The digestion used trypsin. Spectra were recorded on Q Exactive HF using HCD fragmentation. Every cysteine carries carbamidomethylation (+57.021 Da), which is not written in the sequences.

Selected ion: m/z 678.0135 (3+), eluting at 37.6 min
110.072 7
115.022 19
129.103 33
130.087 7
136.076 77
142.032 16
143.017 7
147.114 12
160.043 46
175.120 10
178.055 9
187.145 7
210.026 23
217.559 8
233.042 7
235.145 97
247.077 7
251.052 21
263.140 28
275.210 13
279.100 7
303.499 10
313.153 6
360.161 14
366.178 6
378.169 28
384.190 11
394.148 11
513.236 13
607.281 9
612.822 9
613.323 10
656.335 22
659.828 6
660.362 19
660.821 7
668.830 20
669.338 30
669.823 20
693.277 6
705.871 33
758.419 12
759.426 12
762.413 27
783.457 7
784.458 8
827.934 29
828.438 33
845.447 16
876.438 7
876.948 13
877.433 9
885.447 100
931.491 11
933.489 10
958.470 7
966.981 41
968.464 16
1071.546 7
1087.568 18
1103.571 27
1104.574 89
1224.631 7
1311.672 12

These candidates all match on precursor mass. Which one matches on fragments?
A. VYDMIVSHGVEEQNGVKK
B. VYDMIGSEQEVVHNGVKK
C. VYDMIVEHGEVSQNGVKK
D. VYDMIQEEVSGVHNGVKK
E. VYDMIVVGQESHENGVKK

A = VYDMIVSHGVEEQNGVKK. In terms of matched b and y ions, the counts are 15 for A, 9 for B, 11 for C, 9 for D and 12 for E.

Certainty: almost certain
Marked peaks:
885.447 y16²⁺
235.145 a2
136.076 immonium Y
966.981 y17²⁺
129.103 y1-H2O
705.871 y13²⁺
828.438 y15²⁺ iso1
827.934 y15²⁺
378.169 b3
263.140 b2
762.413 y14²⁺
656.335 y12²⁺
1087.568 y10
360.161 b3-H2O
275.210 y2
876.948 y16-NH3²⁺
1311.672 y12
147.114 y1
931.491 y8
613.323 y11²⁺ iso1
612.822 y11²⁺
958.470 y17-NH3²⁺
247.077 int(DM)
876.438 y16-H2O²⁺
1224.631 y11
110.072 immonium H
130.087 y1-NH3
279.100 int(YD)